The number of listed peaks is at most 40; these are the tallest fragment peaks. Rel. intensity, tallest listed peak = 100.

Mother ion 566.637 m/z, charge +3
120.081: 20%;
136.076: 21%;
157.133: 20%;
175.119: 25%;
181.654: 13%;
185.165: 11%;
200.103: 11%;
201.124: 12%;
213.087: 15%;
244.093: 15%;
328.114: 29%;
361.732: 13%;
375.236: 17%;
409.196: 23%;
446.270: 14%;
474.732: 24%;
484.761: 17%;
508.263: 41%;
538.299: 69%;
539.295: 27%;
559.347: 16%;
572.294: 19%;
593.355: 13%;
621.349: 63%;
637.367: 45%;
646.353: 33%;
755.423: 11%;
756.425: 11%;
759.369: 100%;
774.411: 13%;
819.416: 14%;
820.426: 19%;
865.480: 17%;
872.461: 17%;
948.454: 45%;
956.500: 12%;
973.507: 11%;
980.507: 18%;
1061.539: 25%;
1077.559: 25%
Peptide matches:
1. RHDVLPDDLVYLSR - very strong
Mods: none; Calculated mass: 1696.8897 Da; Cleavages seen: 10 of 13; Source protein: Conserved protein (Rv0074, O53619); Precursor neutral mass: 1696.889 Da; Residues whose order the peaks leave open: R1-D3, L12-S13
Annotated peaks:
imm Y 136.076
y_1 175.119
int LS 201.124
int PD 213.087
int PDD 328.114
y_3 375.236
b_3 409.196
b_8^2+ 474.732
b_4 508.263
y_4 538.299
b_10-17^2+ 572.294
a_5 593.355
b_5 621.349
y_5 637.367
y_7 865.480
b_8 948.454
y_8 980.507
b_9 1061.539
y_9 1077.559

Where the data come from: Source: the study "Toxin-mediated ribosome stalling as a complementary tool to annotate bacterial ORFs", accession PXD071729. Organism of origin: Mycobacterium tuberculosis H37Rv. The study uses induction of the ribosome-stalling toxin VapC4 in Mycobacterium tuberculosis to find newly synthesized proteins and help annotate open reading frames. A vapC4 expression plasmid was induced (or not) with anhydrotetracycline in a parental strain and a vapBC4 deletion strain, and nascent proteins were labelled and enriched. Protease used: trypsin. Spectrometer: Orbitrap Eclipse.